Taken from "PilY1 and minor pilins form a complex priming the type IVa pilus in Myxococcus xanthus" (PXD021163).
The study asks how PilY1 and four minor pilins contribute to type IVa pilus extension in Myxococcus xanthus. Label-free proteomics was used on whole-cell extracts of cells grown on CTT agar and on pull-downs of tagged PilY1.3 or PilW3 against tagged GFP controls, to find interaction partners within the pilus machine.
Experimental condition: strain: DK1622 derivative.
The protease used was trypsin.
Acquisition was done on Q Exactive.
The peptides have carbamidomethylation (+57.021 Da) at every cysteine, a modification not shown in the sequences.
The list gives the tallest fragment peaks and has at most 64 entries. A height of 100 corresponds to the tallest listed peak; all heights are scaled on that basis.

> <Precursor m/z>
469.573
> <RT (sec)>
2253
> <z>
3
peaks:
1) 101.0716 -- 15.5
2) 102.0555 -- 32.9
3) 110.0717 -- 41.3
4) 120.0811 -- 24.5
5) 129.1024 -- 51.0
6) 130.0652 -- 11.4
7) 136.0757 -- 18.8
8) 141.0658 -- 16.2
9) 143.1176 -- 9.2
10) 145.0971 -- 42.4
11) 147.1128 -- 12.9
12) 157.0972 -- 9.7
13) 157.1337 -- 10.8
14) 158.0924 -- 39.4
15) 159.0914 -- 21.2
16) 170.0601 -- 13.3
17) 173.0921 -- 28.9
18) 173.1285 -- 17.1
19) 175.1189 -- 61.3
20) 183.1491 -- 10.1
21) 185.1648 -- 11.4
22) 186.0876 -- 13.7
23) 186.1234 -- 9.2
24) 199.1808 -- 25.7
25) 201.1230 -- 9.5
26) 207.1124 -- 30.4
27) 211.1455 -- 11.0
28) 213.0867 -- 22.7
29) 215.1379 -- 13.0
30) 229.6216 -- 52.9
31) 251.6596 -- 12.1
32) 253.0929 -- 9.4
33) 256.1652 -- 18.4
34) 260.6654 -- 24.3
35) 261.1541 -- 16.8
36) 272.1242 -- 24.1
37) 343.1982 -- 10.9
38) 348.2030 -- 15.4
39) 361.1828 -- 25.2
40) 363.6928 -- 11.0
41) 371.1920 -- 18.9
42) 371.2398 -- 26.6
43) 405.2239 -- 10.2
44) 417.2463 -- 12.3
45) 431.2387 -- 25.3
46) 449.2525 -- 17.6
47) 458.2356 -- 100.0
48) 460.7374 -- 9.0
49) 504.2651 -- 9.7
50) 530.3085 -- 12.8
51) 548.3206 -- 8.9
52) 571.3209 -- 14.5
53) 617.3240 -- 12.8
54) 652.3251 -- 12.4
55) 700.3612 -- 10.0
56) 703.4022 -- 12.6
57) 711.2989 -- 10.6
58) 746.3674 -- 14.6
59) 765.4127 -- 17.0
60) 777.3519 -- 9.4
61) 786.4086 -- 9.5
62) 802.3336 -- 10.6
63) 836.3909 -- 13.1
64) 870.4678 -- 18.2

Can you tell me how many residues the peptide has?
13 residues long.

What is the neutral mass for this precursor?
Taking the proton mass 1.00728 off the m/z and then multiplying by 3 gives 1405.697 Da.

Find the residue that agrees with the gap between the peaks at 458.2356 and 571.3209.
The residue mass of leucine or isoleucine (L/I) is 113.0841, which matches the gap of 113.0853.

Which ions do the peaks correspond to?
102.0555 = imm(E) | 110.0717 = imm(H) | 158.0924 = a2 | 175.1189 = y1 | 186.0876 = b2 | 229.6216 = y4++ | 361.1828 = y3 | 458.2356 = y4 | 504.2651 = y9++ | 571.3209 = y5 | 700.3612 = y6 | 836.3909 = b8 | 870.4678 = y8

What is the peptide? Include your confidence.
NAVDHGLELPADR 0.99

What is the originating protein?
histidine kinase (MXAN_6029, Q1CZK9), residues 314 to 326.

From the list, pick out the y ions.
y1, y3, y4, y5, y6, y8 and y9.

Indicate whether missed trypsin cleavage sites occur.
None.

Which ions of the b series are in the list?
b2 and b8.